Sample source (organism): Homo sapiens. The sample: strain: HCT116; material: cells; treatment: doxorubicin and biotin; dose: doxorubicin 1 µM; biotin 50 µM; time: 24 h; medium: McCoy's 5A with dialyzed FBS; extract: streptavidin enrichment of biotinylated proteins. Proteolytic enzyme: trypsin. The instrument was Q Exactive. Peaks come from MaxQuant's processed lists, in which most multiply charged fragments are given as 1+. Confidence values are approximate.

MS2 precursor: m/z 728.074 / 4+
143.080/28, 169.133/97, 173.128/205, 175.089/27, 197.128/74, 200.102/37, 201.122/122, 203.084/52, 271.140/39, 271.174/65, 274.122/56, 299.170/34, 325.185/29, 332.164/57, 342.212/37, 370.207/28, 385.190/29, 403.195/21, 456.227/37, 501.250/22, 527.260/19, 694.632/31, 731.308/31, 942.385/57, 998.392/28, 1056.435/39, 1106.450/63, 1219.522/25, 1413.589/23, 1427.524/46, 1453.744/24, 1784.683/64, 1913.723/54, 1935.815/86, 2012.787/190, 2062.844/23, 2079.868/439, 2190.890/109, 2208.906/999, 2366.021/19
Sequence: SIMAAAGVPVVEGYHGEDQSDQC(gsh)LK, 35%
Neutral mass: 2908.267 Da
Ions assigned: 143.080 is internal AA, 169.133 is internal VP-28, 173.128 is a2, 175.089 is internal MA-28, 197.128 is internal VP, 200.102 is internal AAG, 201.122 is b2, 203.084 is internal MA, 271.140 is internal AAAG, 274.122 is internal MAA, 299.170 is internal AAGV, 325.185 is internal AGVP, 332.164 is b3, 385.190 is b4-18, 403.195 is b4, 456.227 is b5-18, 527.260 is b6-18, 998.392 is y6, 1056.435 is y16^2+, 1427.524 is y10, 1784.683 is y13, 1913.723 is y14, 2012.787 is y15, 2190.890 is y17-18, 2208.906 is y17